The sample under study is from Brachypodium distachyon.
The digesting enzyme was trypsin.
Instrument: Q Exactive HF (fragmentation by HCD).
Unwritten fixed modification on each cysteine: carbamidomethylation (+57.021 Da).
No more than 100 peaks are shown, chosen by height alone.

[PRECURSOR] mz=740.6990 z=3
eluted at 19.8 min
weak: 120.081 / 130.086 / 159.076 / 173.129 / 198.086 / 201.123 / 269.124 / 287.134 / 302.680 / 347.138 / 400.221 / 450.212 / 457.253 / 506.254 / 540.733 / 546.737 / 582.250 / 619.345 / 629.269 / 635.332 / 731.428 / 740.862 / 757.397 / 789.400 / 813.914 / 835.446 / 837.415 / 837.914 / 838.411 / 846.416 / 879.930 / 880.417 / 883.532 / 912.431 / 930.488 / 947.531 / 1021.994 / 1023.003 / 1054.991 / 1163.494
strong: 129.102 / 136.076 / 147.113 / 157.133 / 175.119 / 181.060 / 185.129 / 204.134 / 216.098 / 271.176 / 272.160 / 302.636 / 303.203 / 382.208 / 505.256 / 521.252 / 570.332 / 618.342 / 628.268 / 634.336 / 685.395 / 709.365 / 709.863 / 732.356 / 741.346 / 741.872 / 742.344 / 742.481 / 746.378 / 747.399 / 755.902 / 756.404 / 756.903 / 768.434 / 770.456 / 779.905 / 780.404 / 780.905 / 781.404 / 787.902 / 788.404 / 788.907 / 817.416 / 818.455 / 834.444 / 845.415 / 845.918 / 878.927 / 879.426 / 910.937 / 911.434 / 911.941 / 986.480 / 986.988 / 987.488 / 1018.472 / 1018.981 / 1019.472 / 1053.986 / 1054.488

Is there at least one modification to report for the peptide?
Yes, it bears oxidation on M18.

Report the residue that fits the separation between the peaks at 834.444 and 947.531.
That is a gap of 113.087, so it matches leucine or isoleucine (L/I) (residue mass 113.084).

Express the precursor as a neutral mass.
In daltons, 2219.075, from (m/z − 1.00728) × 3.

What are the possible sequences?
LASQMDPSGRDDISILAM[+15.9949]QR, 95%

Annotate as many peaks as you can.
787.902 is y14++ | 157.133 is a2 | 185.129 is b2 | 788.404 is y14++ isotope | 755.902 is y14-CH4SO++ | 756.404 is y14-CH4SO++ isotope | 911.434 is y16++ isotope | 910.937 is y16++ | 175.119 is y1 | 788.907 is y14++ 2nd isotope | 521.252 is y4 | 634.336 is y5 | 986.988 is y18-CH4SO++ isotope | 628.268 is b6-H2O | 1018.981 is y18++ isotope | 1018.472 is y18++ | 845.415 is y15++ | 986.480 is y18-CH4SO++ | 756.903 is y14-CH4SO++ 2nd isotope | 817.416 is y7-NH3 | 911.941 is y16++ 2nd isotope | 987.488 is y18-CH4SO++ 2nd isotope | 770.456 is y7-CH4SO | 845.918 is y15++ isotope | 834.444 is y7 | 570.332 is y5-CH4SO | 1054.488 is y19++ isotope | 382.208 is b4-H2O | 272.160 is b3 | 1053.986 is y19++ | 457.253 is y4-CH4SO | 947.531 is y8 | 1054.991 is y19++ 2nd isotope | 835.446 is y7 isotope | 846.416 is y15++ 2nd isotope | 400.221 is b4 | 883.532 is y8-CH4SO | 1021.994 is y19-CH4SO++ | 269.124 is int(ASQ-H2O) | 287.134 is int(ASQ) | 450.212 is y3 | 629.269 is b6-H2O isotope | 347.138 is int(SQM)

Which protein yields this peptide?
Amine oxidase domain-containing protein (BRADI_3g20677v3, A0A0Q3I6A4), residues 140 to 159.

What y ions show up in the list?
y1, y3, y4, y5, y7, y8, y14, y15, y16, y18 and y19.

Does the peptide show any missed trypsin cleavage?
It contains 1, located after R10.